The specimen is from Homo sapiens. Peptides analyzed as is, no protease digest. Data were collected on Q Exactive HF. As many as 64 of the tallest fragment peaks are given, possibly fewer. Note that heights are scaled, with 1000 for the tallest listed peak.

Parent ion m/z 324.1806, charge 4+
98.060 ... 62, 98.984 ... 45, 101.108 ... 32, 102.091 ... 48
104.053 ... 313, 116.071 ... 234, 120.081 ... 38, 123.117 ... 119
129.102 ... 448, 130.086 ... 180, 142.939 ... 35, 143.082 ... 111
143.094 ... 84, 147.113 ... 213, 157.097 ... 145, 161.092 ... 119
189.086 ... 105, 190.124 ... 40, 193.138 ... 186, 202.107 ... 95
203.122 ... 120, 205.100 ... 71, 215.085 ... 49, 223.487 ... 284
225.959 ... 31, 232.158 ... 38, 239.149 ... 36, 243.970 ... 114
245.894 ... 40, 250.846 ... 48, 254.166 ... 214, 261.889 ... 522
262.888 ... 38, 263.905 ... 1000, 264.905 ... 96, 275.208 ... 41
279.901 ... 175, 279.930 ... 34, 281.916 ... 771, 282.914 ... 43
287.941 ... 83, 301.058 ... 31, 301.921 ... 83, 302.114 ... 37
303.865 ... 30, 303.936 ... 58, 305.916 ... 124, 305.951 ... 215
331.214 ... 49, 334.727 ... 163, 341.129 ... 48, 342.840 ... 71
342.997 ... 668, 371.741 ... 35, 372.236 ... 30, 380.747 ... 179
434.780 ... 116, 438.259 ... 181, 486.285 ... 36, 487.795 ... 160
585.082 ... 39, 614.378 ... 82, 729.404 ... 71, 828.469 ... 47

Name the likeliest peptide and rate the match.
  STMVDVRVMKK (99%)

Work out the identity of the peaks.
101.108 [K immonium], 104.053 [M immonium], 129.102 [y1-H2O], 130.086 [y1-NH3], 147.113 [y1], 161.092 [a2], 189.086 [b2], 254.166 [y6+++], 275.208 [y2], 302.114 [b3-H2O], 331.214 [y5++], 372.236 [y6-NH3++], 380.747 [y6++], 438.259 [y7++], 486.285 [int(VRVM)], 487.795 [y8++]

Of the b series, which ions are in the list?
b2.

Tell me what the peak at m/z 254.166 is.
The peak at m/z 254.166 is the ion y6+++, which here means the last 6 residues (VRVMKK), charge 3+.

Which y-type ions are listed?
y1, y2, y5, y6, y7 and y8.

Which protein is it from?
Transcriptional regulator ATRX (ATRX, P46100), residues 1792 to 1802.